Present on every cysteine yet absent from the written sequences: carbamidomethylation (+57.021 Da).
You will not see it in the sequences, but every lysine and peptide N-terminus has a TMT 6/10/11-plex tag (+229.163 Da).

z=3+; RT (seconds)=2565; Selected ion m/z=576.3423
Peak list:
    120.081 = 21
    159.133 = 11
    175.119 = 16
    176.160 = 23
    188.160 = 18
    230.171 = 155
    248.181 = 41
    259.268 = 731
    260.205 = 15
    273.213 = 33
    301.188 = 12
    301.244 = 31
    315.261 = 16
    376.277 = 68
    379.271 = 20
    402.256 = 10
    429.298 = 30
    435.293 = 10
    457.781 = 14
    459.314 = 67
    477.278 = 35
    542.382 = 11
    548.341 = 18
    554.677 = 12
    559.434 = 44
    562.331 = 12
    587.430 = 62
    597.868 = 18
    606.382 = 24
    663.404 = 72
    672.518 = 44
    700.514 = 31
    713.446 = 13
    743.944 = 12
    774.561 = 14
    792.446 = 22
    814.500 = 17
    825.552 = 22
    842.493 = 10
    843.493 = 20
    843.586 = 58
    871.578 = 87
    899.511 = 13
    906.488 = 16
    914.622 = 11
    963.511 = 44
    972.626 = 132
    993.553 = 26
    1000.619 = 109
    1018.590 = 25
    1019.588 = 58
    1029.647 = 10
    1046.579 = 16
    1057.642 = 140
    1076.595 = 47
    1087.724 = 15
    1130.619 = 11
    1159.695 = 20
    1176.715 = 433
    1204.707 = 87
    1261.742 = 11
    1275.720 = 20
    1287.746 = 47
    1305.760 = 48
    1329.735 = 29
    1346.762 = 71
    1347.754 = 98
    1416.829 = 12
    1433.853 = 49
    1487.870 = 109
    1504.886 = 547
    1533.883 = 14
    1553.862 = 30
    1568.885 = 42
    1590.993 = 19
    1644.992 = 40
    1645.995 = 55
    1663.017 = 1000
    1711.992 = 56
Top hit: KLGNEGFM[Oxidation]K [very likely, 90%]
Modified residues: oxidation on M8 | Molecular formula: C69[13C]12H134N15[15N]3O20S | Calculated mass: 1726.0056 Da | Precursor mass error: -0.3 ppm | Backbone bonds with an ion: 8 of 8 | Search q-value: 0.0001 | Protein match: Valine--tRNA ligase (valS, Q05873) | Species: Bacillus subtilis
Interpreted peaks:
a7 1176.715
tag ion 230.171
b6 1057.642
a5 972.626
b5 1000.619
b4 871.578
b7 1204.707
y4-CH4SO 663.404
y1 376.277
y2-CH4SO 459.314
b1 587.430
a4 843.586
y8-CH4SO 1076.595
b8-CH4SO 1287.746
y7-CH4SO 963.511
a2 672.518
a1 559.434
b2 700.514
y3-CH4SO 606.382
y5-CH4SO 792.446
immonium F 120.081
b3++ 379.271
y6-CH4SO 906.488
a6 1029.647

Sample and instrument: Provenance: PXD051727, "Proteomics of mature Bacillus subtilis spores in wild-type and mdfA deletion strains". Sample organism: Bacillus subtilis PY79. Recorded for this sample: strain: PY79; material: mature spores; extract: high pH reversed-phase peptide fraction; fraction: 6. Digestion: trypsin. Which instrument? Orbitrap Fusion.